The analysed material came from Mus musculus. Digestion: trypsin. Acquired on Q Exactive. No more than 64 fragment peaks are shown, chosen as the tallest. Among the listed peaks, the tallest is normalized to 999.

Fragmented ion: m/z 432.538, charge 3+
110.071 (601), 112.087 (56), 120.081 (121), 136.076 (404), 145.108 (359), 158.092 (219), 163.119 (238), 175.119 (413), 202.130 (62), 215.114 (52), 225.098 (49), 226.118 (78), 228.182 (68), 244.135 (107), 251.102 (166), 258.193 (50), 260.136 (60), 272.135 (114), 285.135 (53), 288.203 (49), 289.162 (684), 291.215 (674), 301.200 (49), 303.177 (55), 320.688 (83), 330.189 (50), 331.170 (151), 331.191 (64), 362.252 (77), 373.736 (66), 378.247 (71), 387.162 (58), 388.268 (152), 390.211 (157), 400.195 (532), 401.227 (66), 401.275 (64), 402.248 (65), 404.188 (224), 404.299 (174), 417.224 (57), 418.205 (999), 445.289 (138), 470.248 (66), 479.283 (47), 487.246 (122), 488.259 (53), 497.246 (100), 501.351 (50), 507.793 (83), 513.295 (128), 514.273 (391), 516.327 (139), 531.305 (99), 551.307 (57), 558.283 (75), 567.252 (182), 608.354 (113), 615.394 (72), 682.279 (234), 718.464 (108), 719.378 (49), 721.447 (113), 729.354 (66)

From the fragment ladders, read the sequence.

With a charge of 3+, the precursor at m/z 432.538 amounts to 1294.592 Da as a neutral molecule.

Beginning at water plus a proton (19.018), read the y ions from the C-terminus:
y1 175.119: +156.101 = R
y ion 289.162: +114.043 = a mass that would fit N, or G + G
y ion 404.188: +115.026 = D
y ion 567.252: +163.064 = Y
y ion 682.279: +115.027 = D
From the last y ion up to MH+: 613.32 = an unread stretch

The b-ion series, read from the N-terminus, with a start of 1.007 (one proton):
b1 202.130: +201.123 = G with the terminal +144.10
b2 331.170: +129.040 = E
b3 418.205: +87.035 = S
b ion 729.354: +311.149 = an unread stretch

Across the two ladders, b 418.205 to the complement of y 682.279: 196.12 = a gap, perhaps P + V

Partial sequence: [iTRAQ4plex]-GES[196.12 Da]DYD[114.043 Da]R.

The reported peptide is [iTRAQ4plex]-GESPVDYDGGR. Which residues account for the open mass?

196.12 = PV (calculated 196.121)
114.043 = GG (calculated 114.043)
Its calculated mass is 1294.591 Da, and the precursor gives 1294.592.

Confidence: 99%
Fragment assignments:
- imm. R-NH3, 112.09
- imm. Y, 136.08
- tag ion, 145.11
- y1-NH3, 158.09
- y1, 175.12
- b1, 202.13
- y2-NH3, 215.11
- y3-NH3, 272.14
- y3, 289.16
- a2, 303.18
- b2, 331.17
- y4-NH3, 387.16
- a3, 390.21
- b3-H2O, 400.20
- y4, 404.19
- b3, 418.21
- b4-H2O, 497.25
- y5, 567.25
- y6, 682.28
- b6, 729.35